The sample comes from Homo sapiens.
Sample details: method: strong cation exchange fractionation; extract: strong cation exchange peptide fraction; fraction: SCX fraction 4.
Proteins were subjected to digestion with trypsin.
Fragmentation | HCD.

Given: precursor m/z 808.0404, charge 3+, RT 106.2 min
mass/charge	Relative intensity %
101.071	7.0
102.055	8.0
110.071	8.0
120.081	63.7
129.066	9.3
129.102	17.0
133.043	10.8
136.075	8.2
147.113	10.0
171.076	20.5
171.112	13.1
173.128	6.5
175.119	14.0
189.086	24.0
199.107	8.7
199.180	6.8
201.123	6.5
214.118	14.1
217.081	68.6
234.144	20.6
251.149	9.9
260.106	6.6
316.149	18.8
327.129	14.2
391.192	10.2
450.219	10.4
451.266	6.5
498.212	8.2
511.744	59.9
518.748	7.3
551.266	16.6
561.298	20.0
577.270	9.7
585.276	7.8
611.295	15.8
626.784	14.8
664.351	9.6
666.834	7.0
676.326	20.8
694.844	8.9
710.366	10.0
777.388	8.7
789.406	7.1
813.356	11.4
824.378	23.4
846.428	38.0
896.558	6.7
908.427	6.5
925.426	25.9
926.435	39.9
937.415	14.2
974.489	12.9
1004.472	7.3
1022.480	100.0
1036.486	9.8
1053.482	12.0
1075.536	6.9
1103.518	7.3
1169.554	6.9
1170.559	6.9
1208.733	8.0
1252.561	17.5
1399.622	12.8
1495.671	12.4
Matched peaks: 147.11 y1 | 234.14 y2 | 450.22 y4 | 551.27 y5 | 664.35 y6 | 824.38 y7 | 925.43 y8 | 1022.48 y9 | 511.74 y9²⁺ | 1169.55 y10 | 585.28 y10²⁺ | 1495.67 y13 | 1053.48 y18²⁺ | 217.08 b2 | 316.15 b3 | 813.36 b7 | 926.44 b8 | 1252.56 b11 | 626.78 b11²⁺ | 1399.62 b12 | 129.10 y1-H2O | 1004.47 y9-H2O | 908.43 b8-H2O | 189.09 a2 | 171.11 internal PT-CO | 173.13 internal TV-CO | 199.11 internal PT | 201.12 internal TV | 251.15 internal HL | 260.11 internal VC(cam) | 327.13 internal PND | 451.27 internal TVHL | 498.21 internal C(cam)TVH | 102.06 imm(E) | 110.07 imm(H) | 120.08 imm(F) | 133.04 imm(C(cam)) | 1170.56 y10 isotope
Possible identities:
* TDVC(cam)TVHLPNDFPTC(cam)LTSESK isolated at M+1, fairly confident
PTMs: carbamidomethylation on C4 and carbamidomethylation on C15; Calculated mass: 2420.0988 Da; Intensity explained: 70%; Protein match: Protein SCAF11 (SCAF11, Q99590); Species: Homo sapiens; Precursor neutral mass: 2421.099 Da (M+1 peak); Order not shown by the fragments: T1-D2, C4-H7, P9-D11, S18-E19